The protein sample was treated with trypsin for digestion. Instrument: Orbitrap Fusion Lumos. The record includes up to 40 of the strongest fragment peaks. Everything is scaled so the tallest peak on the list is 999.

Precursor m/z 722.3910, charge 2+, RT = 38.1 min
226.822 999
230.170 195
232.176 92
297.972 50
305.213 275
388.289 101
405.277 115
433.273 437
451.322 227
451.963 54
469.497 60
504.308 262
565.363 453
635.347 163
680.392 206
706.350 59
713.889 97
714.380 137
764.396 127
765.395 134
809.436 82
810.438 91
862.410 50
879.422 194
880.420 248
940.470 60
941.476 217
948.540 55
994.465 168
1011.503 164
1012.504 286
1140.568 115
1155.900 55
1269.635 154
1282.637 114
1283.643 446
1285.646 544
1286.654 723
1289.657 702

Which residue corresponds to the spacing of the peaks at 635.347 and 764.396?
The spacing comes out at 129.049. That corresponds to glutamate (E), residue mass 129.043.

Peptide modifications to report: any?
Yes. To report: a TMTpro tag on the N-terminus and a TMTpro tag on K7.

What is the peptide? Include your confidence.
1. [+304.2071]-QAMEDNK[+304.2071] (0.99)

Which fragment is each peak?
{"451.322": "y(1)", "565.363": "y(2)", "680.392": "y(3)", "809.436": "y(4)", "940.470": "y(5)", "1011.503": "y(6)", "433.273": "b(1)", "504.308": "b(2)", "635.347": "b(3)", "764.396": "b(4)", "879.422": "b(5)", "994.465": "y(6)-NH3", "862.410": "b(5)-NH3", "405.277": "a(1)", "713.889": "precursor-NH3^2+", "305.213": "tag ion"}

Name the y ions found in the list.
y1, y2, y3, y4, y5 and y6.

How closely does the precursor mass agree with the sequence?
Since the calculated m/z is 722.3915, the error works out to -0.7 ppm.